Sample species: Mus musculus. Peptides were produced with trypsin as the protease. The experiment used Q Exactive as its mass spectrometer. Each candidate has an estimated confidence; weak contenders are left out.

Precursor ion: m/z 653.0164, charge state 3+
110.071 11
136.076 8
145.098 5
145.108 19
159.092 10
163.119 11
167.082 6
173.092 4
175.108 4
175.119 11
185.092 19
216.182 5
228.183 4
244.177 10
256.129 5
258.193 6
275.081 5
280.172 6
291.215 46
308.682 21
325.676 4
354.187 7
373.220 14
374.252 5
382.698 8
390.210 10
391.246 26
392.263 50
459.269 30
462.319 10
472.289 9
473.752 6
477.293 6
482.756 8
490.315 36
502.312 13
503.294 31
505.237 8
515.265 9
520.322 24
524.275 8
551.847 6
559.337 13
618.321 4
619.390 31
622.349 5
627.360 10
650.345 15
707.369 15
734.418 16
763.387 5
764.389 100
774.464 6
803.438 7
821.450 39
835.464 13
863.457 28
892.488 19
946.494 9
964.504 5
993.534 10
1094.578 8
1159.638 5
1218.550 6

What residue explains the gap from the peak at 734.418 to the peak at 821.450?
Here the gap is 87.032, a match for serine (S) with its residue mass of 87.032.

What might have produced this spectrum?
[+144.1021]-VFVC[+57.0215]GGVTTASDVQTK[+144.1021] (99%)

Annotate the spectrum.
y1 at 291.215, y2 at 392.263, y3 at 520.322, y4 at 619.390, y5 at 734.418, y6 at 821.450, y7 at 892.488, y8 at 993.534, y9 at 1094.578, b1 at 244.177, b2 at 391.246, b3 at 490.315, b4 at 650.345, b5 at 707.369, b6 at 764.389, b7 at 863.457, b8 at 964.504, y2-H2O at 374.252, y3-H2O at 502.312, y3-NH3 at 503.294, y6-H2O at 803.438, b8-H2O at 946.494, a1 at 216.182, a3 at 462.319, a4 at 622.349, a7 at 835.464, int(TA-CO) at 145.098, int(TA) at 173.092, int(C[+57.0215]GG) at 275.081, cleaved tag at 145.108

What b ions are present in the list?
b1, b2, b3, b4, b5, b6, b7 and b8.

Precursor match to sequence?
With a calculated m/z of 653.0149, the error comes to +2.2 ppm.

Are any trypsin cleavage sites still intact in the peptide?
There are none.